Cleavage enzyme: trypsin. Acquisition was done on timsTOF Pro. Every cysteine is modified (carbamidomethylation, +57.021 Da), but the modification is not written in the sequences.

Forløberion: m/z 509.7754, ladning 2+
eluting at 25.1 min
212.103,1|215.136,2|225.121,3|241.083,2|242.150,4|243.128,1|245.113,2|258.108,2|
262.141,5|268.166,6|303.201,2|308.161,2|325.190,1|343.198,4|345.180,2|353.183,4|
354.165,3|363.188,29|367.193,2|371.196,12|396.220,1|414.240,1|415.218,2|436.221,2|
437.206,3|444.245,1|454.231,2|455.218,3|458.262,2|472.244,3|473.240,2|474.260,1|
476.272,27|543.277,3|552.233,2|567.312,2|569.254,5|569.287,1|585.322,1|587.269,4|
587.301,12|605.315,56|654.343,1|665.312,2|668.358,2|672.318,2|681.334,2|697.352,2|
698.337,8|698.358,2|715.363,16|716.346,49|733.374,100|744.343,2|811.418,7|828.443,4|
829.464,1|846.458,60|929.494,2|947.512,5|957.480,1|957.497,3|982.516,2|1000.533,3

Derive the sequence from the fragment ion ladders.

For the precursor at m/z 509.7754 in charge state 2+, the neutral mass is 1017.536 Da.

Take water plus a proton (19.018) as the start and read the y series from the C-terminus:
y2 262.141: +243.123 = a gap that could be D + K, or R + S
y3 363.188: +101.047 = T
y4 476.272: +113.084 = L/I
y5 605.315: +129.043 = E
y6 733.374: +128.059 = Q
y7 846.458: +113.084 = L/I
y8 947.512: +101.054 = T
Step from the last y ion to MH+: 71.03 = A

b ions read from the N-terminal end; the starting point is a proton (1.007):
b(n) 414.240: +413.233 = a gap that this step does not resolve
b(n) 543.277: +129.037 = E

From these steps alone: ATLQELT<gap 243.123>. Leu and Ile weigh the same, so both are written L.

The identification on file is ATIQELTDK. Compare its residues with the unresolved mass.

DK accounts for the 243.123 gap (calc. 243.122).
Its calculated mass is 1017.534 Da, and the precursor gives 1017.536.

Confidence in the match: 99%
Assigned peaks: y2 262.14; y3 363.19; y4 476.27; y5 605.32; y6 733.37; y6²⁺ 367.19; y7 846.46; y8 947.51; y8²⁺ 474.26; b4 414.24; b5 543.28; y2-NH3 245.11; y3-H2O 345.18; y4-H2O 458.26; y5-H2O 587.30; y6-H2O 715.36; y6-NH3 716.35; y7-H2O 828.44; y7-NH3²⁺ 415.22; y8-H2O 929.49; b3-H2O 268.17; b4-H2O 396.22; int. IQ 242.15; int. QE 258.11; int. TIQ-H2O 325.19; int. TIQ 343.20; int. IQE-H2O 353.18; int. IQE 371.20; int. TIQE 472.24